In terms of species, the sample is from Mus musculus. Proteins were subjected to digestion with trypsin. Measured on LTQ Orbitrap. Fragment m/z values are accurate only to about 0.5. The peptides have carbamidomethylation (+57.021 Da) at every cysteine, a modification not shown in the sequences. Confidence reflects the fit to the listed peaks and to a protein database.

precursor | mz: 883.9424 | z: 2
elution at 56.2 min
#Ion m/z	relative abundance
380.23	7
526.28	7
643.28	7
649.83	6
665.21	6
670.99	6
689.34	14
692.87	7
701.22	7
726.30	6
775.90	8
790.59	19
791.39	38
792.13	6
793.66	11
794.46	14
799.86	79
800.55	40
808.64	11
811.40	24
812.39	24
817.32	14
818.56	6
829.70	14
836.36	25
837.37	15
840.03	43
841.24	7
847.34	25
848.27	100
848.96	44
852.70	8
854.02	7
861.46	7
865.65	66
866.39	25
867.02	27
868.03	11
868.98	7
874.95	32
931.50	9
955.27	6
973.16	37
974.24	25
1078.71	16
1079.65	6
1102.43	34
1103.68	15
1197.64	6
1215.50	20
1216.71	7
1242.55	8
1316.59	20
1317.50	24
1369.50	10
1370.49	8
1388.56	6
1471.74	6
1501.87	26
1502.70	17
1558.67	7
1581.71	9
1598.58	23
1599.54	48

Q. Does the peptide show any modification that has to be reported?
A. Yes, the peptide is modified: a heavy SILAC label on K16.

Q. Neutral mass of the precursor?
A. The neutral mass is 1765.870 Da, from (m/z − 1.00728) × 2.

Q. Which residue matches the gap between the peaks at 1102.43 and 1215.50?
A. It works out to 113.07, which fits leucine or isoleucine (L/I) (residue mass 113.08).

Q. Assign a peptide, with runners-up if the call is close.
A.
#1 APPNATLEHFYQTSGK[Label:13C(6)], 99%

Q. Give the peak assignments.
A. 526.28 (y5), 649.83 (y11-H2O^2), 665.21 (b7), 689.34 (y6), 794.46 (b8), 799.86 (y14^2), 836.36 (y7), 837.37 (y7 M+1), 848.27 (y15^2), 874.95 (parent-H2O^2), 931.50 (b9), 955.27 (y8-H2O), 1102.43 (y9), 1197.64 (y10-H2O), 1215.50 (y10), 1316.59 (y11), 1369.50 (b12), 1581.71 (y14-NH3), 1598.58 (y14)